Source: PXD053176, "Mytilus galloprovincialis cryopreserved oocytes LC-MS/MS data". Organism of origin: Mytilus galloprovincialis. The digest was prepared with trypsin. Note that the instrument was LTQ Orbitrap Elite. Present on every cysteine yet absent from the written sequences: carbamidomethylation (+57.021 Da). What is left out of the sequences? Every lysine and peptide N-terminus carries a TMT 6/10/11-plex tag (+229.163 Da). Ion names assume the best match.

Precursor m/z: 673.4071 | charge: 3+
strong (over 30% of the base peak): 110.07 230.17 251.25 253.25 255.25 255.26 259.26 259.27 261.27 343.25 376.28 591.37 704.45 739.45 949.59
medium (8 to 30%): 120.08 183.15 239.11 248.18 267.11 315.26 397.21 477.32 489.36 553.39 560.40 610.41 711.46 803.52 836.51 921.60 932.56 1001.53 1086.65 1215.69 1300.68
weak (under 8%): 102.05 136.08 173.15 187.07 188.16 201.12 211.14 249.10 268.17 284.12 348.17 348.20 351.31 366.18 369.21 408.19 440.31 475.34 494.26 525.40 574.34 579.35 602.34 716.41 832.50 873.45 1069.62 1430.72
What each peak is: 376.28 = y1; 477.32 = y2; 591.37 = y3; 704.45 = y4; 803.52 = y5; 932.56 = y6; 1069.62 = y7; 343.25 = b1; 440.31 = b2; 553.39 = b3; 610.41 = b4; 739.45 = b5; 836.51 = b6; 949.59 = b7; 1086.65 = b8; 1215.69 = b9; 574.34 = y3-NH3; 315.26 = a1; 525.40 = a3; 711.46 = a5; 921.60 = a7; 183.15 = internal PI-CO; 187.07 = internal GE; 211.14 = internal PI; 239.11 = internal HE-CO; 249.10 = internal HE-H2O; 267.11 = internal HE; 268.17 = internal PIG; 284.12 = internal GEP; 348.17 = internal HEV-H2O; 348.20 = internal PLH; 366.18 = internal HEV; 397.21 = internal PIGE; 494.26 = internal PIGEP; 102.05 = immonium E; 110.07 = immonium H; 230.17 = intact tag
Interpretation: LPIGEPLHEVLNTK
Confidence: 99%
PTMs: only the fixed ones | Calculated mass: 2017.1978 Da | Precursor error: +0.8 ppm | Explained intensity: 64% | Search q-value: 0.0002 | Taxon: Mytilus galloprovincialis